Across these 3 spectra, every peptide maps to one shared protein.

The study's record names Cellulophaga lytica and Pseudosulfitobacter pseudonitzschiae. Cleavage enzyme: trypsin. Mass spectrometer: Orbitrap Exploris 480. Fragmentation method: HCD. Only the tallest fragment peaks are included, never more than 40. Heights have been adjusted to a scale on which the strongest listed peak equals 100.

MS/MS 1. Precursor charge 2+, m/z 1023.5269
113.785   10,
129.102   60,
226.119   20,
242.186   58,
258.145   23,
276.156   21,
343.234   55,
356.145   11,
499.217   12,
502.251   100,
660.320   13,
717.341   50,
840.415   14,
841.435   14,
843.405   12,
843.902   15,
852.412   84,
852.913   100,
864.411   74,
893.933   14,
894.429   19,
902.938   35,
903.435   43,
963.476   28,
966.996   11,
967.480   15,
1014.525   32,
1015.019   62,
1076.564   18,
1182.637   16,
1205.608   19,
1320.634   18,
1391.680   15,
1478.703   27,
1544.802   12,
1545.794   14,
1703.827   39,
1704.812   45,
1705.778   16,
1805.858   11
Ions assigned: y2 +EK at 276.156; y4 +PE at 502.251; y6 +GT at 660.320; y7 +G at 717.341; y8 +F at 864.411; y9 +V at 963.476; y10 +L at 1076.564; y11 +E at 1205.608; y12 +D at 1320.634; y13 +A at 1391.680; y14 +S at 1478.703; y16 +PQ at 1703.827; y16^2+ at 852.412; y17^2+ +T at 902.938; b2 +LK at 242.186; b3 +T at 343.234; b8 at 841.435; b11 +ELV at 1182.637; b15 at 1544.802; y1-H2O at 129.102; y2-H2O at 258.145; y16-H2O^2+ at 843.405; y16-NH3^2+ at 843.902; y17-H2O^2+ at 893.933; y17-NH3^2+ at 894.429; parent-H2O^2+ at 1014.525; parent-NH3^2+ at 1015.019; int(PQ) at 226.119; int(PEE) at 356.145; int(PQSAD) at 499.217; y16^2+ 13C at 852.913; y17^2+ 13C at 903.435; b15 13C at 1545.794
Shortlist:
1. LKTPQSADELVFGGTPEEK [firm, 99%]

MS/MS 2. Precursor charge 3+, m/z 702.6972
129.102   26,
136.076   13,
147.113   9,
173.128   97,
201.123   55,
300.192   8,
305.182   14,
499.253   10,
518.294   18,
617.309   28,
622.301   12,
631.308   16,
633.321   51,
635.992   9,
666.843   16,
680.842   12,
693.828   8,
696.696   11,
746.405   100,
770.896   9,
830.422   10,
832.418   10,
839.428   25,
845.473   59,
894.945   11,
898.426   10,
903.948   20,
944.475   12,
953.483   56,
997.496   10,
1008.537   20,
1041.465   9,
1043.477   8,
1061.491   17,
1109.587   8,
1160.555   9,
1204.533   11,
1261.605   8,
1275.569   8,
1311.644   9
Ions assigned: y1 +K at 147.113; y3 +GT at 305.182; y5 +NV at 518.294; y6 +D at 633.321; y7 +I at 746.405; y8 +V at 845.473; y9 +Y at 1008.537; y10 +T at 1109.587; y12 +SD at 1311.644; y14^2+ +TK at 770.896; y15^2+ +H at 839.428; y16^2+ +E at 903.948; y17^2+ +V at 953.483; y17^3+ at 635.992; b2 +TV at 201.123; b3 +V at 300.192; b9 at 997.496; b9^2+ at 499.253; b11 +TY at 1261.605; b11^2+ at 631.308; b12^2+ +V at 680.842; y1-H2O at 129.102; y15-H2O^2+ at 830.422; y16-H2O^2+ at 894.945; y17-H2O^2+ at 944.475; b11-H2O^2+ at 622.301; a2 at 173.128; parent-H2O^3+ at 696.696; immonium Y at 136.076
Shortlist:
1. TVVEHTKSDTYVIDNVGTK [firm, 99%]

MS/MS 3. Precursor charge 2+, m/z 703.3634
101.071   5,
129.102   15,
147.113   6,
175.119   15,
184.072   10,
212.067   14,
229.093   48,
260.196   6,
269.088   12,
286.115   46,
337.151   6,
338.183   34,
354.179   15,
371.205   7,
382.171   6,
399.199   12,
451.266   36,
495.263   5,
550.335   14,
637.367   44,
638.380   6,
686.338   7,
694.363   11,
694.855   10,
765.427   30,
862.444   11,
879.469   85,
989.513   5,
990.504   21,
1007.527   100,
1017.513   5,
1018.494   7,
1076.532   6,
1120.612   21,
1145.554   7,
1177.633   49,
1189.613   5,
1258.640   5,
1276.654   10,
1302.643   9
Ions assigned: y1 +R at 175.119; y2 +Y at 338.183; y3 +I at 451.266; y4 +V at 550.335; y5 +S at 637.367; y6 +Q at 765.427; y7 +N at 879.469; y8 +Q at 1007.527; y9 +L at 1120.612; y10 +G at 1177.633; b2 +NN at 229.093; b3 +G at 286.115; b4 +L at 399.199; y7-NH3 at 862.444; y8-H2O at 989.513; y8-NH3 at 990.504; y8-H2O^2+ at 495.263; b2-NH3 at 212.067; b3-NH3 at 269.088; b4-NH3 at 382.171; a4 at 371.205; parent-H2O^2+ at 694.363; parent-NH3^2+ at 694.855; immonium Q at 101.071
Shortlist:
1. NNGLQNQSVIYR [firm, 99%]

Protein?
prolyl oligopeptidase (Celly_1179, F0RG41, Cellulophaga lytica).

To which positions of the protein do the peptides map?
NNGLQNQSVIYR (114-125), LKTPQSADELVFGGTPEEK (232-250), TVVEHTKSDTYVIDNVGTK (290-308).

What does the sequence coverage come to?
A total of 50 of 715 residues (7%).